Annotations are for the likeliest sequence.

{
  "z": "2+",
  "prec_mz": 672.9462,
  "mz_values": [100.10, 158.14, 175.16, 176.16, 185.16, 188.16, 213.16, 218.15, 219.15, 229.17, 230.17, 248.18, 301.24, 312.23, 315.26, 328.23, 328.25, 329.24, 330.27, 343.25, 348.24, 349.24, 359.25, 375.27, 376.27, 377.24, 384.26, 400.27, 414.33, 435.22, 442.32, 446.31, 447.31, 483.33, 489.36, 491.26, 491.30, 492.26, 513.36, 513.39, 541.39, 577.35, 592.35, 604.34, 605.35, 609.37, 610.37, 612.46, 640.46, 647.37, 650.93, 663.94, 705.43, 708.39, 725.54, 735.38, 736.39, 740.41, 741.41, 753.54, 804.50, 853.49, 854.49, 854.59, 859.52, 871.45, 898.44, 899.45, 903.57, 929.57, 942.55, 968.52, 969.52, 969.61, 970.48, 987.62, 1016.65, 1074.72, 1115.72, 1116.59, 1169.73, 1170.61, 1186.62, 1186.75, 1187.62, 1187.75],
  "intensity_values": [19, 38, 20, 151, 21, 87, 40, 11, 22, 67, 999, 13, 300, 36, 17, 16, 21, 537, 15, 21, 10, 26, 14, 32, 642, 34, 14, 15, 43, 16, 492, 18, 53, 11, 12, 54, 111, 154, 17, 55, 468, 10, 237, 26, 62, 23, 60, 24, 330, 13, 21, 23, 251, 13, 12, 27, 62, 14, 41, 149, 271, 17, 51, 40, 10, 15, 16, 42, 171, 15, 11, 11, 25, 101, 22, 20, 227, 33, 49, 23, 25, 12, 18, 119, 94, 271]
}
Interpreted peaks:
y1: 376.27
y2: 491.30
y3: 592.35
y4: 705.43
y5: 804.50
y6: 903.57
y7: 1016.65
b1: 329.24
b2: 442.32
b3: 541.39
b4: 640.46
b5: 753.54
b6: 854.59
b7: 969.61
y1-NH3: 359.25
a1: 301.24
a2: 414.33
a3: 513.39
a4: 612.46
a5: 725.54
precursor-H2O(2+): 663.94
LV-CO internal: 185.16
LV internal: 213.16
LVV internal: 312.23
tag ion: 230.17
Peptide: (+229.16)-VLVVITDK(+229.16) (confidence 99%)
Mods: a TMT 6/10/11-plex tag on the N-terminus and a TMT 6/10/11-plex tag on K8
Molecular formula: C57[13C]8H115N11[15N]2O16
Calculated monoisotopic mass: 1343.8794 Da
Mass error: -1.1 ppm
Explained intensity: 71%
Backbone bonds with an ion: 7 of 7
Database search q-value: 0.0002
Species: Nematostella vectensis
Precursor neutral mass: 1343.878 Da
Residues whose order the peaks leave open: none

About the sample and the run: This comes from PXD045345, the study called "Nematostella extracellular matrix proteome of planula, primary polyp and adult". Species sampled: Nematostella vectensis. Conditions of this sample: material: decellularized mesoglea (extracellular matrix). Proteolysis: trypsin. The instrument in this experiment was Q Exactive.